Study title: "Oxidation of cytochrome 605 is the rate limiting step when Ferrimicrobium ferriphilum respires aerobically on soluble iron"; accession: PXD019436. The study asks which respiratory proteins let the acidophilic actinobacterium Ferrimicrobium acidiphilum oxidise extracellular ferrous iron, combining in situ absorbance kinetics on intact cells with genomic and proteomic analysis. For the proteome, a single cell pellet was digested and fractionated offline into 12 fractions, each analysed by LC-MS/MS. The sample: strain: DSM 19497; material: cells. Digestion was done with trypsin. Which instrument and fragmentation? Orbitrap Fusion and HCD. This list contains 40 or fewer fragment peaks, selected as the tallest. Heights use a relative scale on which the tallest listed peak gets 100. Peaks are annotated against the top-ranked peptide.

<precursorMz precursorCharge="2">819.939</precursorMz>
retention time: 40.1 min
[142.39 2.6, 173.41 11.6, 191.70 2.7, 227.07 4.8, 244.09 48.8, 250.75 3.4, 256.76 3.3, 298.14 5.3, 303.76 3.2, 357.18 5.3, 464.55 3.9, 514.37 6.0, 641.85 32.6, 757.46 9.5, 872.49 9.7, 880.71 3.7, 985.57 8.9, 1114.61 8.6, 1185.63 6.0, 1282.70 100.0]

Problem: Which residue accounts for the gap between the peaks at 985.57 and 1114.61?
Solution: The gap comes to 129.04. The residue that fits is glutamate (E), residue mass 129.04.

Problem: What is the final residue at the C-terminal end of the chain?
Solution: Arginine, symbol R.

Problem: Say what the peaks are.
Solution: {"227.07": "b_2-NH3", "244.09": "b_2", "298.14": "internal PAE", "357.18": "b_3", "514.37": "y_4", "641.85": "y_11++", "757.46": "y_6", "872.49": "y_7", "985.57": "y_8", "1114.61": "y_9", "1282.70": "y_11"}

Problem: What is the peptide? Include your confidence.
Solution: DQIPAELDQDLLLR, 0.99

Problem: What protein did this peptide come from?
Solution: ATP-dependent RecD-like DNA helicase (recD2, A0A0D8FR69), residues 433 to 446.

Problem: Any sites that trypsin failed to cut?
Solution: None.

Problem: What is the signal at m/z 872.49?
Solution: Ion: y_7. m/z: 872.49. Corresponds to the last 7 residues (DQDLLLR), charge 1+.

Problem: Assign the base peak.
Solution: At m/z 1282.70 the ion is y_11, which denotes the last 11 residues (PAELDQDLLLR), charge 1+.